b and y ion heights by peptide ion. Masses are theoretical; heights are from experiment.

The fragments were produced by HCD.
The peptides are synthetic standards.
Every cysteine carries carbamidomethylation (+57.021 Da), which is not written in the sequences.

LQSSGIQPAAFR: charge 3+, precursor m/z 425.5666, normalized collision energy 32
m/z 175.119, Int. 13 "y_1+"
m/z 242.150, Int. 13 "b_2+"
m/z 281.161, Int. 16 "y_5++"
m/z 322.187, Int. 4 "y_2+"
m/z 329.182, Int. 1 "b_3+"
m/z 393.224, Int. 11 "y_3+"
m/z 464.262, Int. 16 "y_4+"
m/z 473.235, Int. 17 "b_5+"
m/z 561.314, Int. 100 "y_5+"
m/z 586.320, Int. 11 "b_6+"
m/z 689.373, Int. 3 "y_6+"

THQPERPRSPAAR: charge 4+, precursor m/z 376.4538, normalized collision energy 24
m/z 175.119, Int. 2 "y_1+"
m/z 207.627, Int. 2 "y_4++"
m/z 239.114, Int. 22 "b_2+"
m/z 246.156, Int. 3 "y_2+"
m/z 304.182, Int. 8 "y_8+++"
m/z 317.193, Int. 3 "y_3+"
m/z 334.846, Int. 2 "b_8+++"
m/z 363.856, Int. 4 "b_9+++"
m/z 367.172, Int. 5 "b_3+"
m/z 375.188, Int. 2 "b_6++"
m/z 377.720, Int. 11 "y_7++"
m/z 379.548, Int. 32 "y_10+++"
m/z 414.246, Int. 7 "y_4+"
m/z 422.234, Int. 100 "y_11+++"
m/z 455.770, Int. 2 "y_8++"
m/z 467.920, Int. 48 "y_12+++"
m/z 501.278, Int. 2 "y_5+"
m/z 568.818, Int. 5 "y_10++"

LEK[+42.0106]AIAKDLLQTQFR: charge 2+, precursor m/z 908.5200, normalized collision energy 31
m/z 175.119, Int. 6 "y_1+"
m/z 243.134, Int. 3 "b_2+"
m/z 322.187, Int. 3 "y_2+"
m/z 413.239, Int. 52 "b_3+"
m/z 484.277, Int. 46 "b_4+"
m/z 551.294, Int. 9 "y_4+"
m/z 574.825, Int. 2 "y_9++"
m/z 597.361, Int. 10 "b_5+"
m/z 610.343, Int. 6 "y_10++"
m/z 666.885, Int. 8 "y_11++"
m/z 668.398, Int. 2 "b_6+"
m/z 679.352, Int. 13 "y_5+"
m/z 702.404, Int. 10 "y_12++"
m/z 787.457, Int. 44 "y_13++"
m/z 792.436, Int. 14 "y_6+"
m/z 851.978, Int. 17 "y_14++"
m/z 905.520, Int. 27 "y_7+"
m/z 911.520, Int. 8 "b_8+"
m/z 1020.547, Int. 54 "y_8+"
m/z 1024.604, Int. 3 "b_9+"
m/z 1137.688, Int. 2 "b_10+"
m/z 1148.642, Int. 52 "y_9+"
m/z 1219.679, Int. 100 "y_10+"
m/z 1332.763, Int. 44 "y_11+"
m/z 1403.801, Int. 28 "y_12+"
m/z 1573.906, Int. 3 "y_13+"

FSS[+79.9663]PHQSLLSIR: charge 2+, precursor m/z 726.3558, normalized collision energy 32
m/z 175.119, Int. 12 "y_1+"
m/z 288.203, Int. 2 "y_2+"
m/z 375.235, Int. 10 "y_3+"
m/z 402.106, Int. 2 "b_3+"
m/z 477.280, Int. 34 "y_8++"
m/z 488.319, Int. 7 "y_4+"
m/z 525.806, Int. 90 "y_9++"
m/z 601.403, Int. 7 "y_5+"
m/z 636.218, Int. 2 "b_5+"
m/z 688.435, Int. 37 "y_6+"
m/z 764.276, Int. 2 "b_6+"
m/z 816.494, Int. 100 "y_7+"
m/z 953.553, Int. 16 "y_8+"
m/z 1050.605, Int. 33 "y_9+"

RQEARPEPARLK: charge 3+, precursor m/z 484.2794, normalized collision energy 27
m/z 147.113, Int. 3 "y_1+"
m/z 285.167, Int. 4 "b_2+"
m/z 292.698, Int. 2 "y_5++"
m/z 321.178, Int. 48 "b_5++"
m/z 405.745, Int. 6 "y_7++"
m/z 414.210, Int. 52 "b_3+"
m/z 434.225, Int. 59 "b_7++"
m/z 485.247, Int. 7 "b_4+"
m/z 519.314, Int. 100 "y_9++"
m/z 583.836, Int. 8 "y_10++"
m/z 584.388, Int. 42 "y_5+"
m/z 647.865, Int. 19 "y_11++"
m/z 713.430, Int. 3 "y_6+"
m/z 810.483, Int. 32 "y_7+"

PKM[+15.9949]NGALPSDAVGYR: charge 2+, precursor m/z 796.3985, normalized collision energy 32
m/z 175.119, Int. 13 "y_1+"
m/z 226.155, Int. 37 "b_2+"
m/z 338.182, Int. 2 "y_2+"
m/z 373.190, Int. 8 "b_3+"
m/z 395.204, Int. 8 "y_3+"
m/z 432.714, Int. 2 "y_8++"
m/z 487.233, Int. 4 "b_4+"
m/z 494.272, Int. 3 "y_4+"
m/z 544.255, Int. 2 "b_5+"
m/z 565.309, Int. 29 "y_5+"
m/z 615.292, Int. 6 "b_6+"
m/z 680.336, Int. 2 "y_6+"
m/z 683.825, Int. 2 "y_13++"
m/z 728.376, Int. 13 "b_7+"
m/z 747.872, Int. 10 "y_14++"
m/z 767.368, Int. 4 "y_7+"
m/z 864.421, Int. 100 "y_8+"
m/z 977.505, Int. 27 "y_9+"
m/z 1048.542, Int. 10 "y_10+"
m/z 1105.564, Int. 17 "y_11+"
m/z 1219.607, Int. 19 "y_12+"
m/z 1366.642, Int. 7 "y_13+"

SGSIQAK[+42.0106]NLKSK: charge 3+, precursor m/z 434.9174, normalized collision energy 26
m/z 145.061, Int. 50 "b_2+"
m/z 147.113, Int. 11 "y_1+"
m/z 232.093, Int. 27 "b_3+"
m/z 234.145, Int. 27 "y_2+"
m/z 295.187, Int. 2 "y_5++"
m/z 345.177, Int. 2 "b_4+"
m/z 362.240, Int. 11 "y_3+"
m/z 380.240, Int. 12 "y_6++"
m/z 415.758, Int. 58 "y_7++"
m/z 473.235, Int. 2 "b_5+"
m/z 475.324, Int. 9 "y_4+"
m/z 479.788, Int. 100 "y_8++"
m/z 536.330, Int. 58 "y_9++"
m/z 544.273, Int. 1 "b_6+"
m/z 579.846, Int. 98 "y_10++"
m/z 589.367, Int. 28 "y_5+"
m/z 608.356, Int. 70 "y_11++"
m/z 759.472, Int. 17 "y_6+"
m/z 830.509, Int. 40 "y_7+"
m/z 958.568, Int. 19 "y_8+"

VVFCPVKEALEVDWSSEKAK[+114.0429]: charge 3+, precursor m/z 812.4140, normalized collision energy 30
m/z 199.144, Int. 31 "b_2+"
m/z 261.156, Int. 16 "y_1+"
m/z 332.193, Int. 17 "y_2+"
m/z 346.213, Int. 13 "b_3+"
m/z 460.288, Int. 20 "y_3+"
m/z 475.241, Int. 9 "y_7++"
m/z 480.255, Int. 6 "b_8++"
m/z 506.243, Int. 15 "b_4+"
m/z 515.773, Int. 15 "b_9++"
m/z 572.315, Int. 11 "b_10++"
m/z 582.288, Int. 5 "y_9++"
m/z 589.330, Int. 16 "y_4+"
m/z 603.296, Int. 4 "b_5+"
m/z 636.836, Int. 17 "b_11++"
m/z 676.362, Int. 60 "y_5+"
m/z 702.364, Int. 10 "b_6+"
m/z 703.352, Int. 6 "y_11++"
m/z 763.394, Int. 100 "y_6+"
m/z 803.391, Int. 7 "y_13++"
m/z 949.474, Int. 53 "y_7+"
m/z 959.502, Int. 7 "b_8+"
m/z 965.499, Int. 30 "y_16++"
m/z 1030.539, Int. 29 "b_9+"
m/z 1045.515, Int. 13 "y_17++"
m/z 1064.501, Int. 66 "y_8+"
m/z 1088.043, Int. 8 "b_19++"
m/z 1119.049, Int. 24 "y_18++"
m/z 1143.623, Int. 22 "b_10+"
m/z 1163.569, Int. 20 "y_9+"
m/z 1272.666, Int. 26 "b_11+"
m/z 1292.612, Int. 7 "y_10+"
m/z 1371.734, Int. 7 "b_12+"
m/z 1486.761, Int. 25 "b_13+"

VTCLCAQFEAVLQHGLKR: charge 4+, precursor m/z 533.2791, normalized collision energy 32
m/z 175.119, Int. 29 "y_1+"
m/z 201.123, Int. 29 "b_2+"
m/z 305.693, Int. 8 "y_5++"
m/z 361.154, Int. 10 "b_3+"
m/z 369.722, Int. 8 "y_6++"
m/z 426.264, Int. 27 "y_7++"
m/z 473.319, Int. 30 "y_4+"
m/z 474.238, Int. 8 "b_4+"
m/z 475.798, Int. 35 "y_8++"
m/z 511.317, Int. 94 "y_9++"
m/z 575.838, Int. 57 "y_10++"
m/z 610.378, Int. 46 "y_5+"
m/z 634.269, Int. 8 "b_5+"
m/z 649.372, Int. 100 "y_11++"
m/z 713.402, Int. 11 "y_12++"
m/z 738.437, Int. 32 "y_6+"
m/z 748.920, Int. 20 "y_13++"
m/z 828.936, Int. 19 "y_14++"
m/z 833.364, Int. 10 "b_7+"
m/z 851.521, Int. 36 "y_7+"
m/z 1021.627, Int. 6 "y_9+"

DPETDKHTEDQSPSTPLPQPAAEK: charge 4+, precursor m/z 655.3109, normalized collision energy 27
m/z 147.113, Int. 1 "y_1+"
m/z 213.087, Int. 2 "b_2+"
m/z 258.145, Int. 2 "y_5++"
m/z 342.130, Int. 2 "b_3+"
m/z 370.701, Int. 50 "y_7++"
m/z 443.177, Int. 1 "b_4+"
m/z 475.769, Int. 12 "y_9++"
m/z 515.282, Int. 36 "y_5+"
m/z 526.293, Int. 2 "y_10++"
m/z 558.204, Int. 2 "b_5+"
m/z 584.741, Int. 1 "b_10++"
m/z 589.255, Int. 4 "b_16+++"
m/z 643.341, Int. 3 "y_6+"
m/z 648.771, Int. 3 "b_11++"
m/z 692.287, Int. 24 "b_12++"
m/z 740.394, Int. 100 "y_7+"
m/z 740.813, Int. 2 "b_13++"
m/z 784.329, Int. 8 "b_14++"
m/z 834.853, Int. 28 "b_15++"
m/z 853.478, Int. 4 "y_8+"
m/z 883.379, Int. 1 "b_16++"
m/z 939.921, Int. 8 "b_17++"
m/z 950.531, Int. 16 "y_9+"
m/z 1053.448, Int. 1 "b_9+"
m/z 1383.566, Int. 2 "b_12+"

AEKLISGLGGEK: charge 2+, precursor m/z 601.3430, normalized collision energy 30
m/z 147.113, Int. 7 "y_1+"
m/z 201.087, Int. 10 "b_2+"
m/z 276.155, Int. 2 "y_2+"
m/z 329.182, Int. 13 "b_3+"
m/z 333.177, Int. 4 "y_3+"
m/z 390.198, Int. 12 "y_4+"
m/z 442.266, Int. 46 "b_4+"
m/z 501.303, Int. 59 "y_10++"
m/z 503.282, Int. 4 "y_5+"
m/z 555.350, Int. 14 "b_5+"
m/z 560.304, Int. 18 "y_6+"
m/z 565.824, Int. 6 "y_11++"
m/z 642.382, Int. 3 "b_6+"
m/z 647.336, Int. 70 "y_7+"
m/z 699.404, Int. 2 "b_7+"
m/z 760.420, Int. 100 "y_8+"
m/z 812.488, Int. 2 "b_8+"
m/z 873.504, Int. 77 "y_9+"
m/z 1001.599, Int. 18 "y_10+"
m/z 1055.573, Int. 2 "b_11+"

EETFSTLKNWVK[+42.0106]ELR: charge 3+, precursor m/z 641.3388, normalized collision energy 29
m/z 175.119, Int. 10 "y_1+"
m/z 259.092, Int. 20 "b_2+"
m/z 288.203, Int. 18 "y_2+"
m/z 294.179, Int. 8 "y_4++"
m/z 343.713, Int. 5 "y_5++"
m/z 360.140, Int. 5 "b_3+"
m/z 417.246, Int. 17 "y_3+"
m/z 436.753, Int. 3 "y_6++"
m/z 557.822, Int. 20 "y_8++"
m/z 587.351, Int. 92 "y_4+"
m/z 614.364, Int. 17 "y_9++"
m/z 664.888, Int. 31 "y_10++"
m/z 686.420, Int. 44 "y_5+"
m/z 708.404, Int. 100 "y_11++"
m/z 781.938, Int. 39 "y_12++"
m/z 832.462, Int. 61 "y_13++"
m/z 872.499, Int. 20 "y_6+"
m/z 896.983, Int. 5 "y_14++"
m/z 986.542, Int. 38 "y_7+"
m/z 1050.510, Int. 2 "b_9+"
m/z 1114.637, Int. 11 "y_8+"
m/z 1236.589, Int. 1 "b_10+"

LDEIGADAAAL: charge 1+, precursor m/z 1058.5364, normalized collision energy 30
m/z 203.139, Int. 4 "y_2+"
m/z 229.118, Int. 32 "b_2+"
m/z 274.176, Int. 2 "y_3+"
m/z 345.213, Int. 1 "y_4+"
m/z 358.161, Int. 100 "b_3+"
m/z 471.245, Int. 19 "b_4+"
m/z 528.266, Int. 7 "b_5+"
m/z 588.299, Int. 2 "y_7+"
m/z 599.304, Int. 10 "b_6+"
m/z 701.383, Int. 2 "y_8+"
m/z 714.330, Int. 16 "b_7+"
m/z 785.368, Int. 19 "b_8+"
m/z 856.405, Int. 12 "b_9+"
m/z 927.442, Int. 3 "b_10+"

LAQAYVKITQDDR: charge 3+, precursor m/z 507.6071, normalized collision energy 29
m/z 175.119, Int. 18 "y_1+"
m/z 185.128, Int. 37 "b_2+"
m/z 267.119, Int. 1 "y_4++"
m/z 290.146, Int. 49 "y_2+"
m/z 313.187, Int. 16 "b_3+"
m/z 317.643, Int. 2 "y_5++"
m/z 384.224, Int. 4 "b_4+"
m/z 405.173, Int. 8 "y_3+"
m/z 438.233, Int. 41 "y_7++"
m/z 487.767, Int. 25 "y_8++"
m/z 533.231, Int. 13 "y_4+"
m/z 547.287, Int. 1 "b_5+"
m/z 569.299, Int. 43 "y_9++"
m/z 604.817, Int. 94 "y_10++"
m/z 634.279, Int. 53 "y_5+"
m/z 646.356, Int. 2 "b_6+"
m/z 668.846, Int. 79 "y_11++"
m/z 704.365, Int. 100 "y_12++"
m/z 747.363, Int. 53 "y_6+"
m/z 875.458, Int. 43 "y_7+"
m/z 974.527, Int. 18 "y_8+"
m/z 1137.590, Int. 8 "y_9+"
m/z 1208.627, Int. 2 "y_10+"